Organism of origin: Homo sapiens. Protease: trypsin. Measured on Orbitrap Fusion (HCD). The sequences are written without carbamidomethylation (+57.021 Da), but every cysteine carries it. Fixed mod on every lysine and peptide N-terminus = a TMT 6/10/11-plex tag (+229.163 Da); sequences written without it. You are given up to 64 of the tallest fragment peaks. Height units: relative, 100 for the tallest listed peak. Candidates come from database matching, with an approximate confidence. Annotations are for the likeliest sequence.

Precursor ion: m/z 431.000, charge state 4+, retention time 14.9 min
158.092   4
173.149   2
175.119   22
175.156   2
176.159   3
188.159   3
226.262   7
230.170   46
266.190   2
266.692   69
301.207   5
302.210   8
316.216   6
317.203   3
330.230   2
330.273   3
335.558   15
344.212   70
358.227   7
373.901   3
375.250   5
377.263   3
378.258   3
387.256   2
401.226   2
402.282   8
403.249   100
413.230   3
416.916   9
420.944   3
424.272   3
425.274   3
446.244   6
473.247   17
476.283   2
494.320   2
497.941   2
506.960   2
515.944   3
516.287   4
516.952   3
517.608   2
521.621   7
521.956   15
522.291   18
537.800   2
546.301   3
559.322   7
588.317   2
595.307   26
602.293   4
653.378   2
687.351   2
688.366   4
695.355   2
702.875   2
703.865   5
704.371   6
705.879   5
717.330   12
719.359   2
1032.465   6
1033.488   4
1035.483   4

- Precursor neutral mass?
  Take the m/z, subtract 1.00728, multiply what remains by 4, and you get 1719.971 Da.

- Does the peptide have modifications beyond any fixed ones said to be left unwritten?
  None to report.

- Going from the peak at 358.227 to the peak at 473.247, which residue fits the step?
  It works out to 115.020, which fits aspartate (D) (residue mass 115.027).

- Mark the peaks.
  [(175.119, "y1 +R"), (266.692, "y2 2+ +K"), (335.558, "y4 3+ +KD"), (373.901, "y5 3+ +D"), (416.916, "y6 3+ +E"), (358.227, "b1 +Q"), (473.247, "b2 +D"), (602.293, "b3 +E"), (717.330, "b4 +D"), (537.800, "b5 2+ +K"), (595.307, "b6 2+ +D"), (516.287, "b7 3+ +K"), (158.092, "y1-NH3"), (494.320, "y4-NH3 2+"), (330.230, "a1"), (588.317, "int(DKD)"), (230.170, "whole tag")]

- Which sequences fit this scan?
  QDEDKDKR
Match probability: 99%

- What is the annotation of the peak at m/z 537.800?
  For m/z 537.800, the assignment is b5 2+: the first 5 residues (QDEDK), charge 2+.

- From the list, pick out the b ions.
  b1, b2, b3, b4, b5, b6 and b7.

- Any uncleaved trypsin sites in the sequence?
  No cut occurred after K5 and K7, so the count is 2.

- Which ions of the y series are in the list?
  y1, y2, y4, y5 and y6.